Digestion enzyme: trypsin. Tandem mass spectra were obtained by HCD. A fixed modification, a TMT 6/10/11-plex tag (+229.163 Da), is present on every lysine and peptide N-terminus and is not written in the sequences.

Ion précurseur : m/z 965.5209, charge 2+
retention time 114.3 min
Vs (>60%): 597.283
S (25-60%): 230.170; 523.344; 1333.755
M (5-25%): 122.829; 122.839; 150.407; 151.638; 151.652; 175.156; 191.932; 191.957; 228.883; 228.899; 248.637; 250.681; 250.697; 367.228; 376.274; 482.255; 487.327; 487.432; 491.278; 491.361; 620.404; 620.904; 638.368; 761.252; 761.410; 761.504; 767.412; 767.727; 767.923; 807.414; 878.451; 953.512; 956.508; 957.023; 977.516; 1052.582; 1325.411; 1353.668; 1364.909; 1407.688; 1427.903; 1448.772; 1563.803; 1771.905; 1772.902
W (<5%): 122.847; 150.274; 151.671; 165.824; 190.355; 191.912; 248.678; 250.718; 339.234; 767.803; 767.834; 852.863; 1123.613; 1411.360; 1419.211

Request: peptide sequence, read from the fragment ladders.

The precursor sits at m/z 965.5209 with charge 2+, so the neutral mass is 1929.027 Da.

y series, read from the C-terminus, beginning at water plus a proton (19.018):
y1 376.274: +357.256 = K(+229.16)
y2 523.344: +147.070 = F
y3 638.368: +115.024 = D
y4 767.412: +129.044 = E
y6 953.512: +186.100 = a mass that would fit S + V
y7 1052.582: +99.070 = V
y8 1123.613: +71.031 = A
y10 1333.755: +210.142 = a mass that would fit L/I + P
y11 1448.772: +115.017 = D
y12 1563.803: +115.031 = D
Beyond the last y ion, up to the whole peptide (MH+): 366.23 = H with the terminal +229.16

Starting from a proton (1.007), the b series reads from the N-terminus:
b1 367.228: +366.221 = H with the terminal +229.16
b2 482.255: +115.027 = D
b3 597.283: +115.028 = D
b5 807.414: +210.131 = a mass that would fit L/I + P
b6 878.451: +71.037 = A
b7 977.516: +99.065 = V
b 1407.688: +430.172 = a stretch that the mass alone does not identify
The whole peptide (MH+ - H2O) lies 504.34 above the last b ion, matching a mass that would fit F + K(+229.16)

These steps get as far as HDD[210.131]AV[186.100]EDFK, leaving the gaps open.

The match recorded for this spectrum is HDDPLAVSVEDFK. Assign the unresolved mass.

210.131 Da is PL, whose residues add up to 210.137.
186.100 Da is SV, whose residues add up to 186.100.
Peptide mass: 1929.025 Da (calculated).

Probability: 0.99
Identified fragments:
230.170 tag ion
339.234 a1+
367.228 b1+
376.274 y1+
482.255 b2+
523.344 y2+
597.283 b3+
638.368 y3+
767.412 y4+
807.414 b5+
878.451 b6+
953.512 y6+
956.508 precursor-H2O++
977.516 b7+
1052.582 y7+
1123.613 y8+
1333.755 y10+
1407.688 b11+
1448.772 y11+
1563.803 y12+